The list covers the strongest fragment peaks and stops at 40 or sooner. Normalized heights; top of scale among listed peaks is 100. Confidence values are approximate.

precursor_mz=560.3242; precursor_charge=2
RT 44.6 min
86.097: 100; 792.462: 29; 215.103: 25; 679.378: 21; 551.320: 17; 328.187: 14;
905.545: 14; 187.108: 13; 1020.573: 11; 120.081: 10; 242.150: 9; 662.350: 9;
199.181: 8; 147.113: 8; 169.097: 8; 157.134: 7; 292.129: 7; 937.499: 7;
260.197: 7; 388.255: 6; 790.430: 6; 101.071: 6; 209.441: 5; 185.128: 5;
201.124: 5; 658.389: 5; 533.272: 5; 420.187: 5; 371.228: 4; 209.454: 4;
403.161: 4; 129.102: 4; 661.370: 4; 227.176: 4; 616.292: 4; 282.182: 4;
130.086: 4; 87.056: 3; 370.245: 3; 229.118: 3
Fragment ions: 147.113 y1 +K | 260.197 y2 +I | 388.255 y3 +Q | 551.320 y4 +Y | 679.378 y5 +Q | 792.462 y6 +L | 905.545 y7 +I | 1020.573 y8 +D | 215.103 b2 +VD | 328.187 b3 +I | 129.102 y1-H2O | 130.086 y1-NH3 | 370.245 y3-H2O | 371.228 y3-NH3 | 662.350 y5-NH3 | 187.108 a2 | 199.181 IL-CO internal | 201.124 DI-CO internal | 227.176 IL internal | 229.118 DI internal | 242.150 LQ internal | 292.129 QY internal | 420.187 QYQ internal | 533.272 LQYQ internal | 86.097 imm. L/I | 101.071 imm. Q
Ranked matches:
1. VDILQYQIK (prob. 99%)
Elemental formula: C52H86N12O15; Monoisotopic mass: 1118.6336 Da; Bonds covered: 8 of 8; Protein match: Indole-3-glycerol phosphate synthase (trpC, Q55508); Protein's organism: Synechocystis sp.

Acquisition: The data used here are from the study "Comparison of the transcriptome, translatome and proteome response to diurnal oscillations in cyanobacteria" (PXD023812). The biological material was derived from Synechocystis sp. PCC 6803 substr. GT-I. Sample conditions: strain: PCC 6803 substrain GT-I; material: cells; medium: BG-11; setting: turbidostat photobioreactor, artificial day-night light regime, 7% CO2. Proteins were cut into peptides with trypsin. Data were collected with HCD fragmentation on Q Exactive HF.